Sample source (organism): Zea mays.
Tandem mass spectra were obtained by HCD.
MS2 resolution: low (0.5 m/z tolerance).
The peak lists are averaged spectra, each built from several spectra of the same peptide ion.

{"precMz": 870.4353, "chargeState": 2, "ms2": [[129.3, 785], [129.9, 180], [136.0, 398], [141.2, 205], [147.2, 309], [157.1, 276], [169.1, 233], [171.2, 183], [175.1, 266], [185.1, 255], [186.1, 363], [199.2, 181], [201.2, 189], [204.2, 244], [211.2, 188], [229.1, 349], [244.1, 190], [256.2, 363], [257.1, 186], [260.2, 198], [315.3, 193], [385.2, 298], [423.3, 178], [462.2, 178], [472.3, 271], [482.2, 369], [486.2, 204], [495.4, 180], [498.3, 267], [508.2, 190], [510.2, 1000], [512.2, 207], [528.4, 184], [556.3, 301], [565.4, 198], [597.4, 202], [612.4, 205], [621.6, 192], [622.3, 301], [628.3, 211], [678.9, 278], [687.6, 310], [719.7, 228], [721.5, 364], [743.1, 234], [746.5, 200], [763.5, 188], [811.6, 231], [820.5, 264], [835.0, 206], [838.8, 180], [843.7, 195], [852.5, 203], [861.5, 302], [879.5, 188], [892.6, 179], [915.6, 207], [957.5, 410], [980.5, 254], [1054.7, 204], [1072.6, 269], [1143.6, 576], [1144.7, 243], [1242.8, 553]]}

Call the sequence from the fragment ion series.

The precursor at m/z 870.4353, charge 2+, has a neutral mass of 1738.856 Da.

y series read C-terminus first; origin at water plus a proton (19.018):
y1 147.2: +128.2 = K/Q
y2 204.2: +57.0 = G
y4 462.2: +258.0 = maybe E + E
y ion 622.3: +160.1 = perhaps C + G (order unknown)
y ion 721.5: +99.2 = V
y ion 820.5: +99.0 = V
y ion 957.5: +137.0 = H
y ion 1072.6: +115.1 = D
y ion 1143.6: +71.0 = A
y ion 1242.8: +99.2 = V
Difference between MH+ and the last y ion: 497.1 = a stretch of undetermined residues

The b ladder begins at 1.007 (a proton) and is read from the N-terminus:
b ion 157.1: +156.1 = perhaps R, or G + V (order unknown)
b ion 256.2: +99.1 = V
b ion 385.2: +129.0 = E
b ion 498.3: +113.1 = L/I
b ion 597.4: +99.1 = V

From these steps alone: <156.1>VELVADHVV<160.1><258.0>G(K/Q). Read L as L or I.

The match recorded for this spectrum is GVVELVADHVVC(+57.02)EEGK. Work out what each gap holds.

GV weighs 156.090, for the gap of 156.1.
C(+57.02) weighs 160.031, for the gap of 160.1.
EE weighs 258.085, for the gap of 258.0.
Its calculated mass is 1738.856 Da, and the precursor gives 1738.856.

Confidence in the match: confident
Peaks accounted for: 147.2 (y1); 157.1 (b2); 186.1 (y2-H2O); 204.2 (y2); 256.2 (b3); 385.2 (b4); 462.2 (y4); 498.3 (b5); 597.4 (b6); 622.3 (y5); 721.5 (y6); 743.1 (y13++); 820.5 (y7); 861.5 (parent-H2O++); 957.5 (y8); 1072.6 (y9); 1143.6 (y10); 1144.7 (y10 isotope); 1242.8 (y11)